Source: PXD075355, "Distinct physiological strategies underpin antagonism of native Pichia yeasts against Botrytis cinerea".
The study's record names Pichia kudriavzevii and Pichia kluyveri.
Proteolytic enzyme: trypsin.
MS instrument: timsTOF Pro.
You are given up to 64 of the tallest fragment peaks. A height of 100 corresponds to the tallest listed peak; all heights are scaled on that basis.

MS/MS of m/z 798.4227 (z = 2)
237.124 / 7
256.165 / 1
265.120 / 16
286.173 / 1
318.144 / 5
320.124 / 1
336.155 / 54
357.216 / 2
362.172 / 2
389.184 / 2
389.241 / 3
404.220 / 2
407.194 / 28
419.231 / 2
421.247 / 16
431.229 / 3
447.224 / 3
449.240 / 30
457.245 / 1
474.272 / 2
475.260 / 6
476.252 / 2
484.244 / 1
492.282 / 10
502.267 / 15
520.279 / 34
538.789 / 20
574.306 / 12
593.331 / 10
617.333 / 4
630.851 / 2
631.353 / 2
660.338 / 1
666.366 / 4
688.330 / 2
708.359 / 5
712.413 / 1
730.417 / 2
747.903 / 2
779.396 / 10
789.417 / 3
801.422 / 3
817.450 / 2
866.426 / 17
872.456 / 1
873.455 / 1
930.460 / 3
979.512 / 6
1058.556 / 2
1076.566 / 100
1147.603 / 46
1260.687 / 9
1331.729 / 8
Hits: {"TYAIAPLSADGFLEK": "near certain, 99%"}
Mods: none
Molecular formula: C74H114N16O23
Theoretical neutral mass: 1594.8243 Da
Backbone bonds with an ion: 11 of 14
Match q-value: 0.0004
What each peak is:
237.124 / 7 = a2
256.165 / 1 = internal-AIA
265.120 / 16 = b2
286.173 / 1 = ?
318.144 / 5 = b3-H2O
320.124 / 1 = internal-DGF
336.155 / 54 = b3
357.216 / 2 = ?
362.172 / 2 = ?
389.184 / 2 = ?
389.241 / 3 = y3
404.220 / 2 = ?
407.194 / 28 = ?
419.231 / 2 = internal-YAIA
421.247 / 16 = a4
431.229 / 3 = b4-H2O
447.224 / 3 = internal-GFLE
449.240 / 30 = b4
457.245 / 1 = ?
474.272 / 2 = ?
475.260 / 6 = ?
476.252 / 2 = ?
484.244 / 1 = internal-PLSAD
492.282 / 10 = a5
502.267 / 15 = b5-H2O
520.279 / 34 = b5
538.789 / 20 = y10(2+)
574.306 / 12 = y11(2+)
593.331 / 10 = y5
617.333 / 4 = b6
630.851 / 2 = y12(2+)
631.353 / 2 = y12(2+) isotope
660.338 / 1 = ?
666.366 / 4 = y13(2+)
688.330 / 2 = ?
708.359 / 5 = y6
712.413 / 1 = ?
730.417 / 2 = b7
747.903 / 2 = y14(2+)
779.396 / 10 = y7
789.417 / 3 = p-H2O(2+)
801.422 / 3 = ?
817.450 / 2 = b8
866.426 / 17 = y8
872.456 / 1 = ?
873.455 / 1 = ?
930.460 / 3 = ?
979.512 / 6 = y9
1058.556 / 2 = y10-H2O
1076.566 / 100 = y10
1147.603 / 46 = y11
1260.687 / 9 = y12
1331.729 / 8 = y13